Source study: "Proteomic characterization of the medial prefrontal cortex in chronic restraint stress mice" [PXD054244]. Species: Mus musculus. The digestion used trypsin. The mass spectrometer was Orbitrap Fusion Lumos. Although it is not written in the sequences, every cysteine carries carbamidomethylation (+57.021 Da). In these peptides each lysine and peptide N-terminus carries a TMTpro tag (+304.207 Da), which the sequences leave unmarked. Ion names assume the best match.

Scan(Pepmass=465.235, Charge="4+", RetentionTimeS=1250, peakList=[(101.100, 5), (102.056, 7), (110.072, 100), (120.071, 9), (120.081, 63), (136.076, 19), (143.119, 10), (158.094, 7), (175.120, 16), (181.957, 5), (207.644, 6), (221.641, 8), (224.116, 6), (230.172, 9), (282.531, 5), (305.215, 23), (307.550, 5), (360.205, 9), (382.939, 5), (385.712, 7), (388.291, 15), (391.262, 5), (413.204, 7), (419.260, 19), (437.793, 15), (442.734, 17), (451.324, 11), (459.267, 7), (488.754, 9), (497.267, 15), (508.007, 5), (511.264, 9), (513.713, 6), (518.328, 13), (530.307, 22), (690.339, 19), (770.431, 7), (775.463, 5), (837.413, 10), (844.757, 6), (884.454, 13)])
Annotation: 110.072 imm H, 120.081 imm F, 158.094 y1-17, 175.120 y1, 305.215 whole tag, 360.205 y3, 385.712 b4^2, 391.262 a1, 419.260 b1, 442.734 b5^2, 459.267 y4, 511.264 b6^2, 518.328 b2, 530.307 y5, 690.339 y6, 837.413 y7, 884.454 b5
Interpretation: NVHDNHFCAVNAR (firm, 99%)
Mods: only the fixed ones | Cleavages seen: 10 of 12 | Taxon: Mus musculus | Neutral mass: 1856.911 Da